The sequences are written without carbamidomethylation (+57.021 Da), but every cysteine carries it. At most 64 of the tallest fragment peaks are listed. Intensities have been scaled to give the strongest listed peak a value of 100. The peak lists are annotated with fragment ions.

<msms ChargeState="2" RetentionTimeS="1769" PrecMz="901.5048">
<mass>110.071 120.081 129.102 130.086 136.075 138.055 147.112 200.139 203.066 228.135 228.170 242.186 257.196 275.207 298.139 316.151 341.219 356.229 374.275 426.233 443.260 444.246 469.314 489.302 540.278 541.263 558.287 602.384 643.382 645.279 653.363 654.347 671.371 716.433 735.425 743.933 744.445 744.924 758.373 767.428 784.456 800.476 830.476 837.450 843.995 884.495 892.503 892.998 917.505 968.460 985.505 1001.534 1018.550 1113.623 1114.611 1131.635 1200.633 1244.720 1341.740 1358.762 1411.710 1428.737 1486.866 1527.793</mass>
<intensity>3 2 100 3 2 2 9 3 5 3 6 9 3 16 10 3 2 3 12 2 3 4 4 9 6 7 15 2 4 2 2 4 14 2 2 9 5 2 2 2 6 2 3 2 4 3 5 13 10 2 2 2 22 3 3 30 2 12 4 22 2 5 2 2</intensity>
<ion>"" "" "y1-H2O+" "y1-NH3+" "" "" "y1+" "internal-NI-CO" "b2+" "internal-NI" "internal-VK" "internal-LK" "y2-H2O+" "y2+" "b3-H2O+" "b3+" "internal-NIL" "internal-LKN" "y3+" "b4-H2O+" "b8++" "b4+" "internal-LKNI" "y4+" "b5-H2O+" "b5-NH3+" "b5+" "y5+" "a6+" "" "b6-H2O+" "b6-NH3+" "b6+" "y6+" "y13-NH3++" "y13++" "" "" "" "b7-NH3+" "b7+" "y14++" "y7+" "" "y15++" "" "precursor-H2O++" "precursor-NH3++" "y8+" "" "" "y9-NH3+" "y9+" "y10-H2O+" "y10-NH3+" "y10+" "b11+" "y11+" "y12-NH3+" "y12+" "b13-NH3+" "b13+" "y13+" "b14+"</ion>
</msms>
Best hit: DSLKNILTSNNIDVKK
Match confidence: very strong, 99%
Modified residues: none
Molecular formula: C77H136N22O27
Monoisotopic mass: 1800.9945 Da
Precursor mass error: +0.3 ppm
Matched intensity: 94%
Source protein: Apolipoprotein D (APOD, P05090)
Residues: 161-176
Residues whose order the peaks leave open: none

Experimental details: Derived from Homo sapiens. Conditions of this sample: material: urine; clinical group: healthy; extract: protein fraction (ultrafiltration retentate, digested); fraction: fraction 6; method: LC-MS/MS, Q Exactive. Acquired with HCD fragmentation.